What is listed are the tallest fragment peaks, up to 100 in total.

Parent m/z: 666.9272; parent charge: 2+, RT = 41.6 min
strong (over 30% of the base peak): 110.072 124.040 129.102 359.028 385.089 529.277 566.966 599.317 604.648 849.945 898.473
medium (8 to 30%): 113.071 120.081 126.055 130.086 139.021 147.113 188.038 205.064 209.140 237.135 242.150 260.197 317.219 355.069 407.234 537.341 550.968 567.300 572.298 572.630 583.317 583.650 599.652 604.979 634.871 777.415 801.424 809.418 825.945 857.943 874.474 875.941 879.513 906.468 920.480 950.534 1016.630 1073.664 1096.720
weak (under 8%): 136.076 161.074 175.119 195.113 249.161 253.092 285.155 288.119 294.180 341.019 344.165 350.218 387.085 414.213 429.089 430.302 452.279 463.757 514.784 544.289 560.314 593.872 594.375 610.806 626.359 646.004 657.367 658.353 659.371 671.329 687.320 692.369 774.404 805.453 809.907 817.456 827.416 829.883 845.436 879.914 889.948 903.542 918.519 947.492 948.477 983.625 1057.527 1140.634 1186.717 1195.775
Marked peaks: 110.072 -> immonium H, 129.102 -> y1-H2O, 130.086 -> y1-NH3, 147.113 -> y1, 209.140 -> a2, 237.135 -> b2, 260.197 -> y2, 317.219 -> y3, 350.218 -> b3, 430.302 -> y4, 452.279 -> b8++, 537.341 -> b10++, 593.872 -> b11++, 594.375 -> b11++ M+1, 903.542 -> b8, 983.625 -> y9, 1016.630 -> b9, 1073.664 -> b10, 1096.720 -> y10, 1195.775 -> y11
Putative IDs:
* HVLLRQGVLGIK: 0.99
PTMs: none | Theoretical neutral mass: 1331.8401 Da | Share of listed intensity explained: 22% | Cleavages seen: 7 of 11 | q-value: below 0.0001 | Measured neutral mass: 1331.840 Da | Order not fixed by the main ion series: L4-V8

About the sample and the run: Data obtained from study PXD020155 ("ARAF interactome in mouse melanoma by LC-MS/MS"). organism=Mus musculus. Sample details: strain: NRAS-mutated mouse melanoma cells; material: cultured melanoma cells; medium: HAM F-12 with 10% fetal bovine serum; extract: anti-ARAF immunoprecipitation, on-bead tryptic digest. Protease: trypsin. Instrument: Q Exactive HF-X, HCD.